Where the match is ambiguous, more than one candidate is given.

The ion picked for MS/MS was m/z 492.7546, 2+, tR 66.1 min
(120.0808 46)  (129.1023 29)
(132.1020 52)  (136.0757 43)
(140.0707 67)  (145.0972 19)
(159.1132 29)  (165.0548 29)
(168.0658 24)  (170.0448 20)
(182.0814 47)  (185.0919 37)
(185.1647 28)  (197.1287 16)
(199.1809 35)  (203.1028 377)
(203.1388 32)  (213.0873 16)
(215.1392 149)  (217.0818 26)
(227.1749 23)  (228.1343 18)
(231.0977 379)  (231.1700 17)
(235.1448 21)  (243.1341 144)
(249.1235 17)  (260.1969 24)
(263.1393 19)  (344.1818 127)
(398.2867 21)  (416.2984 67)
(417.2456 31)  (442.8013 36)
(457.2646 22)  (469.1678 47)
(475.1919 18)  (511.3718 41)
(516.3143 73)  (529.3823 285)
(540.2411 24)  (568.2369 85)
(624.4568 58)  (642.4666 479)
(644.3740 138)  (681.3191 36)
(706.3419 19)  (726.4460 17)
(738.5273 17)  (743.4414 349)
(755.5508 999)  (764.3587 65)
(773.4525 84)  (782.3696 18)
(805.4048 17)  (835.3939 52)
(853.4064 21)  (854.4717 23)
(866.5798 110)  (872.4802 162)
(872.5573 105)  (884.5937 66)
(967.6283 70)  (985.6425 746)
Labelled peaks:
132.1020,y1
203.1388,y2
469.1678,b4
568.2369,b5
681.3191,b6
782.3696,b7
853.4064,b8
764.3587,b7-H2O
835.3939,b8-H2O
217.0818,a2
540.2411,a5
Hits:
  DESHVITAL (0.90)
Modifications: none
Molecular formula: C42H69N11O16
Calculated monoisotopic mass: 983.4924 Da
Bonds covered: 5 of 8
Protein match: Serine/threonine/tyrosine-interacting-like protein 1 (STYXL1, Q9Y6J8)
Organism: Homo sapiens
Order not fixed by the main ion series: D1-H4
Probably co-isolated: TELLIRKL, charge 2, m/z 493.32; its peaks: b2 231.0977, y2 260.1969, b3 344.1818, y3 416.2984, b4 457.2646, y4 529.3823, y5 642.4666, y6 755.5508, y7 884.5937

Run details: Sample: Homo sapiens. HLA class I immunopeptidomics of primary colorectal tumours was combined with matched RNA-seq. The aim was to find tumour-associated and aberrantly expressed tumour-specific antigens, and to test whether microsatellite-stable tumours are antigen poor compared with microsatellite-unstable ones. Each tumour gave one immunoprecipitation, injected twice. Experimental condition: material: primary tumor tissue (large intestine); clinical group: colorectal adenocarcinoma; extract: HLA class I peptides (W6/32 immunoprecipitation). These peptides were analyzed without prior protease digestion. Instrument used: Orbitrap Ascend.